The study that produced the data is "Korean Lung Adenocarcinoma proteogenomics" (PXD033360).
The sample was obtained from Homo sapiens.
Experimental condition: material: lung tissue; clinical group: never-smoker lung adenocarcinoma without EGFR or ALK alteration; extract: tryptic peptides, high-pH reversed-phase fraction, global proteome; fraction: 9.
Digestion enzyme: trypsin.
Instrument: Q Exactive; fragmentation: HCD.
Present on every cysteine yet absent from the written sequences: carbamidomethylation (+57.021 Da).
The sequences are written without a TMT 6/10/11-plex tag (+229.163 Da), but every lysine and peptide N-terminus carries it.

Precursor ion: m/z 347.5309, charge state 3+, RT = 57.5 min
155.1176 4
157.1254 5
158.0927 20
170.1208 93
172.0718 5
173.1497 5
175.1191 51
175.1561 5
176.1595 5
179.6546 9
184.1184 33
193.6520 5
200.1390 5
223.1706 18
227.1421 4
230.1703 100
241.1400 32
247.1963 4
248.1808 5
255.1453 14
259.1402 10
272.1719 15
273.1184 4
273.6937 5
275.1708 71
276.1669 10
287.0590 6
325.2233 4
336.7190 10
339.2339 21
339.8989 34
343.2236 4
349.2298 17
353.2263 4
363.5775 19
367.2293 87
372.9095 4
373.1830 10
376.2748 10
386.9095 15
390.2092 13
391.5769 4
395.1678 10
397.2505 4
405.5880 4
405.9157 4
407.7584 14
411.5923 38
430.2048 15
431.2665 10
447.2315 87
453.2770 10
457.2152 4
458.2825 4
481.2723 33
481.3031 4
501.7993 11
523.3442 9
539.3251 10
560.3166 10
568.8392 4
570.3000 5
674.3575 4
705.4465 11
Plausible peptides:
1) HNLGNTR - 99%
Mods: only the fixed ones
Molecular formula: C40[13C]4H74N15[15N]O13
Precursor error: -1.6 ppm
Intensity explained: 50%
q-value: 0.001
Protein: Myeloid leukemia factor 1 (MLF1, P58340)
Location: 211-217
Protein's organism: Homo sapiens
Peak identities: {"158.0927": "y(1)-NH3", "172.0718": "internal-GN", "175.1191": "y(1)", "184.1184": "b(1) 2+", "230.1703": "intact tag", "241.1400": "b(2) 2+", "259.1402": "y(2)-NH3", "273.1184": "internal-GNT", "276.1669": "y(2)", "339.2339": "a(1)", "367.2293": "b(1)", "373.1830": "y(3)-NH3", "390.2092": "y(3)", "430.2048": "y(4)-NH3", "447.2315": "y(4)", "453.2770": "a(2)", "481.2723": "b(2)", "560.3166": "y(5)", "674.3575": "y(6)"}